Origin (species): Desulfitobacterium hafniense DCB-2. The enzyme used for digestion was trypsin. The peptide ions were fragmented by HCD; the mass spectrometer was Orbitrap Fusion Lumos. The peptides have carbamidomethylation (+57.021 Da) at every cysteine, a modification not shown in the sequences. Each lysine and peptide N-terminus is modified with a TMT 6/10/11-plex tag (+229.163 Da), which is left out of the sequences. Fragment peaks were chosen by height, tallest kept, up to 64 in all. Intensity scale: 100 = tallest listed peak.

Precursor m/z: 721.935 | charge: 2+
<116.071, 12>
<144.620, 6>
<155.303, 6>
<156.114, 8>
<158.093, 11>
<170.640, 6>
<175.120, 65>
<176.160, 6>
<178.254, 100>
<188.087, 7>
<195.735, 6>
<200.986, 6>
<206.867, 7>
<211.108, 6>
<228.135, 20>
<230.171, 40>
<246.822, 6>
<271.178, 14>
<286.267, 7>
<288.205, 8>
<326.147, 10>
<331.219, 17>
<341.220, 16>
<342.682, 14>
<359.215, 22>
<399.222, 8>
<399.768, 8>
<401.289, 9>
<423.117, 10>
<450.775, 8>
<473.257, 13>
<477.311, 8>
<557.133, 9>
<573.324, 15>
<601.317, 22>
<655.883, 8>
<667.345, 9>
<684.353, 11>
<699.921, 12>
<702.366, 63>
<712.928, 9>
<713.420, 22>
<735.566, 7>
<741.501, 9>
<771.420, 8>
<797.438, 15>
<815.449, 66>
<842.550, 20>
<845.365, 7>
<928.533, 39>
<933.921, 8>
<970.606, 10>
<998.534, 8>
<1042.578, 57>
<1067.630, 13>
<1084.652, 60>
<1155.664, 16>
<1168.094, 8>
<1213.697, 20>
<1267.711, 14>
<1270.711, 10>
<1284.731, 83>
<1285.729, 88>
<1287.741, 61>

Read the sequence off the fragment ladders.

The neutral mass of the precursor (m/z 721.935, 2+) is 1441.855 Da.

y series | from C-terminus | start H2O + H+ (19.018):
y1 175.120: +156.102 = R
y2 288.205: +113.085 = L/I
y3 401.289: +113.084 = L/I
y ion 741.501: +340.212 = a gap, not read here
y ion 842.550: +101.049 = T
y ion 970.606: +128.056 = Q
y ion 1084.652: +114.046 = N
From the last y ion to the whole peptide (MH+): 358.21 = E with the terminal +229.16

b series | from N-terminus | start H+ (1.007):
b1 359.215: +358.208 = E with the terminal +229.16
b2 473.257: +114.042 = N
b3 601.317: +128.060 = Q
b4 702.366: +101.049 = T
b5 815.449: +113.083 = L/I
b6 928.533: +113.084 = L/I
b7 1042.578: +114.045 = N
b8 1155.664: +113.086 = L/I
From the last b ion to the whole peptide (MH+, less water): 269.19 = a gap that could be L/I + R

Answer: the peptide is ENQTLINILR, with calculated mass 1441.846 Da. Note that the steps do not separate L from I.

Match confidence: confident
Ion assignments:
y1	175.120
y2	288.205
y3	401.289
y6	741.501
y7	842.550
y8	970.606
y9	1084.652
b1	359.215
b2	473.257
b3	601.317
b4	702.366
b5	815.449
b6	928.533
b7	1042.578
b8	1155.664
y1-NH3	158.093
y2-NH3	271.178
y9-NH3	1067.630
b4-H2O	684.353
b5-H2O	797.438
a1	331.219
a3	573.324
prec-H2O²⁺	712.928
prec-NH3²⁺	713.420
IN internal	228.135
LIN internal	341.220
cleaved tag	230.171